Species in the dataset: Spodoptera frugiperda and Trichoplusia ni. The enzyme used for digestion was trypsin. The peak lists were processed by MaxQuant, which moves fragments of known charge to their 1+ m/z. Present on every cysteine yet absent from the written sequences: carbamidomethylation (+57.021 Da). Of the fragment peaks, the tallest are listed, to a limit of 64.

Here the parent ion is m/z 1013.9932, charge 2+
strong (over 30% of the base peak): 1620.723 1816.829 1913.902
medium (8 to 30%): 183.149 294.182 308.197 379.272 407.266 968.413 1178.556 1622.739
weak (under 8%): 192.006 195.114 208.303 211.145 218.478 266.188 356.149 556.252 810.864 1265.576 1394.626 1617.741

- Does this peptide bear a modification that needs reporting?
  No modifications to list.

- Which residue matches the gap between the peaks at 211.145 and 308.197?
  The distance between the peaks is 97.052, which fits the residue mass of proline (P), 97.053.

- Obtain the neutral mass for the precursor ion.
  The neutral mass is 2025.972 Da, from (m/z − 1.00728) × 2.

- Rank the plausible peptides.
  LPPVPEESPLPAEDSMYR 99%

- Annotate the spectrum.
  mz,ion
183.149,a2
195.114,internal PP
211.145,b2
294.182,internal PPV
308.197,b3
379.272,a4
407.266,b4
556.252,y4
810.864,y14++
968.413,y8
1178.556,y10
1265.576,y11
1394.626,y12
1620.723,y14
1816.829,y16
1913.902,y17

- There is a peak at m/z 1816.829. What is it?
  That peak, m/z 1816.829, is y16: the last 16 residues (PVPEESPLPAEDSMYR), charge 1+.